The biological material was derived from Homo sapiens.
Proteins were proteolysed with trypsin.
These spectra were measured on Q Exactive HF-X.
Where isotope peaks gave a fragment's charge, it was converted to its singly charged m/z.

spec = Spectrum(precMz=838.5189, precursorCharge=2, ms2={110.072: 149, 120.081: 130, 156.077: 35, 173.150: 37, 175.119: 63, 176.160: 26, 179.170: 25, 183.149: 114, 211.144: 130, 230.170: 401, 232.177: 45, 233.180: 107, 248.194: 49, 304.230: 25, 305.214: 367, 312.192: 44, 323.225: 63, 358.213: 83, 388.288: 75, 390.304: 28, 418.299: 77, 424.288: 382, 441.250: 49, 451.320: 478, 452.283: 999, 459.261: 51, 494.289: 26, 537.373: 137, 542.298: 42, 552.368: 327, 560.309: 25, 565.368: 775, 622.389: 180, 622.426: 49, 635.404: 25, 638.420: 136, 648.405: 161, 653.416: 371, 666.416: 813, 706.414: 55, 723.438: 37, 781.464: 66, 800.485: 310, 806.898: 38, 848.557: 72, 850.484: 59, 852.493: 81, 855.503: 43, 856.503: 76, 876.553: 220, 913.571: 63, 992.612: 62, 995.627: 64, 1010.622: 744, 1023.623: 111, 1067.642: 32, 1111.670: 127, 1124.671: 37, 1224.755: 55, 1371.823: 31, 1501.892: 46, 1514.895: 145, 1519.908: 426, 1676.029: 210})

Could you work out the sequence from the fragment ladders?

At charge 2+, a precursor m/z of 838.5189 gives a neutral mass of 1675.023 Da.

y series (read from the C-terminus; start 19.018, water plus a proton):
y1 451.320: +432.302 = K(+304.21)
y2 552.368: +101.048 = T
y3 653.416: +101.048 = T
y4 800.485: +147.069 = F
y5 913.571: +113.086 = L/I
y6 1010.622: +97.051 = P
y7 1111.670: +101.048 = T
y8 1224.755: +113.085 = L/I
Going from the last y ion to the whole peptide (MH+): 451.28 = F with the terminal +304.21

b-ion series, N-terminus onward, starting at 1.007 (a proton):
b1 452.283: +451.276 = F with the terminal +304.21
b2 565.368: +113.085 = L/I
b3 666.416: +101.048 = T
b5 876.553: +210.137 = tentatively L/I + P, order unknown
b6 1023.623: +147.070 = F
b7 1124.671: +101.048 = T
Last b ion to MH+ minus water: 533.35 = tentatively K(+304.21) + T, order unknown

It matches (+304.21)-FLTPLFTTK(+304.21), which is 1675.021 Da by calculation. The mass differences alone cannot distinguish L from I.

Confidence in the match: firm, 99%
Peak identities: b1 452.283, b3 666.416, b2 565.368, y6 1010.622, y1 451.320, a1 424.288, y3 653.416, whole tag 305.214, y2 552.368, y4 800.485, b5 876.553, p 1676.029, b3-H2O 648.405, a2 537.373, a3 638.420, int(PL) 211.144, imm F 120.081, y7 1111.670, int(PL-CO) 183.149, b6 1023.623, int(PLF) 358.213, a5 848.557, a6 995.627, y5 913.571, y6-H2O 992.612, y8 1224.755, int(TPLF) 459.261, int(LTP) 312.192, b7 1124.671, y3-H2O 635.404, int(PLFTT) 560.309